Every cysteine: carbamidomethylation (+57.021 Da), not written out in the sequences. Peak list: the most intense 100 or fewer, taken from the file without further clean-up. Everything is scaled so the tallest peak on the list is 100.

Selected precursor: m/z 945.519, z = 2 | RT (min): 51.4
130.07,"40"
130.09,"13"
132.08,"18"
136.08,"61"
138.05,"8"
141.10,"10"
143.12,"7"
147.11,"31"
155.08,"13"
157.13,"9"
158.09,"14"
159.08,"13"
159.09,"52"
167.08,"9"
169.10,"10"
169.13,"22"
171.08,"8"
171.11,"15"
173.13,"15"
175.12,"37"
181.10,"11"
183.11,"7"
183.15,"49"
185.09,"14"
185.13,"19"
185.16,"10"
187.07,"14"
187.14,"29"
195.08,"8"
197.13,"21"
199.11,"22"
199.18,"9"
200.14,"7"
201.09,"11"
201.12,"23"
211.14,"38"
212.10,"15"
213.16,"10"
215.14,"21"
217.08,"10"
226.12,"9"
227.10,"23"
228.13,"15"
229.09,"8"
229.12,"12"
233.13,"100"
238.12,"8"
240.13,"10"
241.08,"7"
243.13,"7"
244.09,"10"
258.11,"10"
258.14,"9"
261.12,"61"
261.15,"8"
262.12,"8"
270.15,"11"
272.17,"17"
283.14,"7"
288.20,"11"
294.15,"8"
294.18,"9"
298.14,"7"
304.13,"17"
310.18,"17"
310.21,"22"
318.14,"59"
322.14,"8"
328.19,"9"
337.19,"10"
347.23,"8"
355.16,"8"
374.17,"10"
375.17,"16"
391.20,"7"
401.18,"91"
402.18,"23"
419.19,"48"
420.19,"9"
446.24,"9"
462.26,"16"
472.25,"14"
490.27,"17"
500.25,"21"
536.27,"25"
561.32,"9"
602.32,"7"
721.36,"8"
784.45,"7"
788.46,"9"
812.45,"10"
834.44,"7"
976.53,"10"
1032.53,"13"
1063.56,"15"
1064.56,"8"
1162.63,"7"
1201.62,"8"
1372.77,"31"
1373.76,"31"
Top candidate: PYGTVPIVSSTGGLVDTVK [0.99]
Elemental formula: C85H140N20O28; Intensity explained: 43%; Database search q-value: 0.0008; Observed mass: 1889.023 Da; Residues whose order the peaks leave open: P1-Y2, P6-I7, S10-T11, G12-L14, T17-V18
Assignments: 130.09 y1-NH3, 136.08 immonium Y, 147.11 y1, 228.13 GGL internal, 233.13 a2, 240.13 GTV-H2O internal, 258.14 GTV internal, 261.12 b2, 262.12 b2 iso1, 304.13 YGT-H2O internal, 310.21 VPI internal, 318.14 b3, 322.14 YGT internal, 328.19 LVD internal, 347.23 y3, 391.20 a4, 401.18 b4-H2O, 402.18 b4-H2O iso1, 419.19 b4, 420.19 b4 iso1, 462.26 y4, 500.25 b5-H2O, 561.32 y5, 788.46 y8, 976.53 y10, 1063.56 y11, 1064.56 y11 iso1, 1162.63 y12, 1372.77 y14, 1373.76 y14 iso1

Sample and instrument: Peptides were generated by digestion with trypsin. Precursor fragmentation: HCD.